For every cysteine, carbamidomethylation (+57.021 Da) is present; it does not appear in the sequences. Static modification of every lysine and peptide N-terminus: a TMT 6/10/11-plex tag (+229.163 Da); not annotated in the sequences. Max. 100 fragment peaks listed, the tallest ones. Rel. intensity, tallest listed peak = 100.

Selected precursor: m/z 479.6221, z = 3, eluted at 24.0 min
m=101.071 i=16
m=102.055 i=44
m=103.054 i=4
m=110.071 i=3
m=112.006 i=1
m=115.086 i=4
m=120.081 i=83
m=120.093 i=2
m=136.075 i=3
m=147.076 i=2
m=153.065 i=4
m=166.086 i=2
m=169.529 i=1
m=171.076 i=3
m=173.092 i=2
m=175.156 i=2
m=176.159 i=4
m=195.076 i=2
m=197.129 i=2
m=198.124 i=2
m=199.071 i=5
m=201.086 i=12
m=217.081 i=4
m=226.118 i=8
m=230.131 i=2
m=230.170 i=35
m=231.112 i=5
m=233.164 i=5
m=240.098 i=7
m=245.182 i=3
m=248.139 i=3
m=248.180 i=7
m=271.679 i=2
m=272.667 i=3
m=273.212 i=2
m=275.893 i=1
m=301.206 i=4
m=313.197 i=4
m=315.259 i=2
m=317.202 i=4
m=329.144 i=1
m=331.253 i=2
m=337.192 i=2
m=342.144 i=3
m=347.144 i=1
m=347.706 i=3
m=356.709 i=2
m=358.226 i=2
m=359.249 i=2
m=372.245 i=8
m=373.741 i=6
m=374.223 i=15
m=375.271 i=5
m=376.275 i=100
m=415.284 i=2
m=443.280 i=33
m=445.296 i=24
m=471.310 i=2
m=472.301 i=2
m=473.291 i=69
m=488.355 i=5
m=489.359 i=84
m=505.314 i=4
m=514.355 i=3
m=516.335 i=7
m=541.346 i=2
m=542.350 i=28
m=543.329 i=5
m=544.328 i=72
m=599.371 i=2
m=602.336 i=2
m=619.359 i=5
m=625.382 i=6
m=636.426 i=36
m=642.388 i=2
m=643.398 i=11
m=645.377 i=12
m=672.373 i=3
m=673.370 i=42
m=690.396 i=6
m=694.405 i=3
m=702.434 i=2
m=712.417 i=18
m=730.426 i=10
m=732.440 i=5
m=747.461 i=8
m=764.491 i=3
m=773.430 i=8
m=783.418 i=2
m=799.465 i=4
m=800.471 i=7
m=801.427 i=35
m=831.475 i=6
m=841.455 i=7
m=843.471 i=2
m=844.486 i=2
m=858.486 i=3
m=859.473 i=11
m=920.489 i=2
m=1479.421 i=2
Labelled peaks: [(376.275, "y1"), (489.359, "y2"), (245.182, "y2++"), (636.426, "y3"), (764.491, "y4"), (317.202, "b1"), (374.223, "b2"), (473.291, "b3"), (544.328, "b4"), (673.370, "b5"), (801.427, "b6"), (359.249, "y1-NH3"), (747.461, "y4-NH3"), (783.418, "b6-H2O"), (445.296, "a3"), (516.335, "a4"), (645.377, "a5"), (773.430, "a6"), (173.092, "int(AE-CO)"), (201.086, "int(AE)"), (329.144, "int(AEQ)"), (101.071, "Imm-Q"), (102.055, "Imm-E"), (120.081, "Imm-F"), (230.170, "intact tag")]
Matches:
- SGVAEQFLK [99%]
Modified residues: only the fixed ones | Chemical formula: C60[13C]8H111N13[15N]2O18 | Monoisotopic mass: 1435.8441 Da | Observed mass: 1435.844 Da | Stretches of unproven order: none

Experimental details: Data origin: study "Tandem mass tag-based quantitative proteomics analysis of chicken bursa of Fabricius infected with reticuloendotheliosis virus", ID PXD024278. Source organism: Gallus gallus. Experimental condition: strain: specific-pathogen-free chicken; material: bursa of Fabricius; fraction: 5. Proteolysis: trypsin. Spectra were acquired by HCD fragmentation; the instrument was Q Exactive Plus.